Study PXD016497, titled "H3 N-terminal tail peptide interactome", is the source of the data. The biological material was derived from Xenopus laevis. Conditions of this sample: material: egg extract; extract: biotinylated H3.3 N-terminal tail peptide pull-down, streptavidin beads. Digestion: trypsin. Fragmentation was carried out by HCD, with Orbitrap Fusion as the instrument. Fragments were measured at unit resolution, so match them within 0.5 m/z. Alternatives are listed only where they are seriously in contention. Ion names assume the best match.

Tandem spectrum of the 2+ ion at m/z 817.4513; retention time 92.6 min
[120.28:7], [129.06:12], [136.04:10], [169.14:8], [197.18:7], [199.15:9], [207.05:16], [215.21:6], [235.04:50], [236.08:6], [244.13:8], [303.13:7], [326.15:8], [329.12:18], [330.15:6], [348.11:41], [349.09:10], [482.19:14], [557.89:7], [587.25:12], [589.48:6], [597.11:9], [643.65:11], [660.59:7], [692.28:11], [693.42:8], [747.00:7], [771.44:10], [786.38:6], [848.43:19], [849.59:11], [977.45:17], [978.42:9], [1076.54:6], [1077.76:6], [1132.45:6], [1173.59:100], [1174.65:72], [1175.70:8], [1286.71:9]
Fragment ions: y3 +PGR 329.12 | y6 +YSI 692.28 | y8 +GV 848.43 | y9 +E 977.45 | y10 +V 1076.54 | y11 +P 1173.59 | y11^2+ 587.25 | y12 +L 1286.71 | y12^2+ 643.65 | b2 +SF 235.04 | b3 +L 348.11 | b7 786.38 | y2-17 215.21 | a2 207.05 | imm(Y) 136.04 | y8 iso1 849.59 | y9 iso1 978.42 | y11 iso1 1174.65
Ranked matches:
  SFLLPVEGVYSIPGR (99%)
Modified residues: none
Formula: C77H120N18O21
Calculated monoisotopic mass: 1632.8875 Da
Matched intensity: 71%
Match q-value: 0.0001
Protein: Elongation factor Tu (LOC108704215, A0A8J1LYE7)
Location: 257-271
Measured neutral mass: 1632.888 Da
Order not shown by the fragments: S1-F2, G8-V9, Y10-I12, P13-R15